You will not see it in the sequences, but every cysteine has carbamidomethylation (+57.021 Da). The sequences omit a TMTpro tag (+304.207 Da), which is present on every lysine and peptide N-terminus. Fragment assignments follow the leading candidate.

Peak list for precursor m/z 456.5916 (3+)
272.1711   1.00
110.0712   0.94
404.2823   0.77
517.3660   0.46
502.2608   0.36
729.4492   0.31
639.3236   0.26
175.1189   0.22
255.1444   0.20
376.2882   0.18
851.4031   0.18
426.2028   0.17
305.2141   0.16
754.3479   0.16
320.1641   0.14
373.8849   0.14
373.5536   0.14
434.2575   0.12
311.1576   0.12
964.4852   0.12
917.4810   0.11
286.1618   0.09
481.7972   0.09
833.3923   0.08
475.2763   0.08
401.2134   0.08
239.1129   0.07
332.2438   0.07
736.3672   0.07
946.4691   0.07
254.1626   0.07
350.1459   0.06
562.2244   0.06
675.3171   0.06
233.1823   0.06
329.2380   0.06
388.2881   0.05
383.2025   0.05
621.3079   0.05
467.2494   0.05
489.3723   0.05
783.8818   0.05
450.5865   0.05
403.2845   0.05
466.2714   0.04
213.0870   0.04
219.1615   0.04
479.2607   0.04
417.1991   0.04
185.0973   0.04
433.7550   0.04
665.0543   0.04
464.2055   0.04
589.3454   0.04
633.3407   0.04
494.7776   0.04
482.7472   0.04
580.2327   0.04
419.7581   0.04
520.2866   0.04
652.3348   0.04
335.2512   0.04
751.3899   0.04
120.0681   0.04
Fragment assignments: 175.1189 = y1 | 272.1711 = y2 | 401.2134 = y3 | 502.2608 = y4 | 639.3236 = y5 | 320.1641 = y5++ | 754.3479 = y6 | 851.4031 = y7 | 426.2028 = y7++ | 964.4852 = y8 | 482.7472 = y8++ | 404.2823 = b1 | 517.3660 = b2 | 729.4492 = b4 | 433.7550 = b5++ | 254.1626 = y2-H2O | 255.1444 = y2-NH3 | 383.2025 = y3-H2O | 621.3079 = y5-H2O | 311.1576 = y5-H2O++ | 833.3923 = y7-H2O | 417.1991 = y7-H2O++ | 946.4691 = y8-H2O | 475.2763 = b6-H2O++ | 376.2882 = a1 | 489.3723 = a2 | 450.5865 = prec-H2O+++ | 213.0870 = internal PD | 239.1129 = internal HT | 350.1459 = internal PDH | 580.2327 = internal PDHTE | 110.0712 = imm H | 305.2141 = cleaved tag
Proposed peptide: VLPDHTEPR
How sure: 99%
Other candidates: none
Elemental formula: C54[13C]7H99N15[15N]2O18
Theoretical neutral mass: 1366.7530 Da
Matched intensity: 78%
Measured neutral mass: 1366.753 Da
Residues whose order the peaks leave open: none

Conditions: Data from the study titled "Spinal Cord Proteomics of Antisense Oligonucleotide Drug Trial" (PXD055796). The sample was prepared from Homo sapiens. Experimental condition: run type: fraction series; material: spinal cord tissue; extract: high-pH reversed-phase peptide fraction; fraction: 62. The protease used was trypsin. Precursors were fragmented using HCD; instrument: Orbitrap Astral.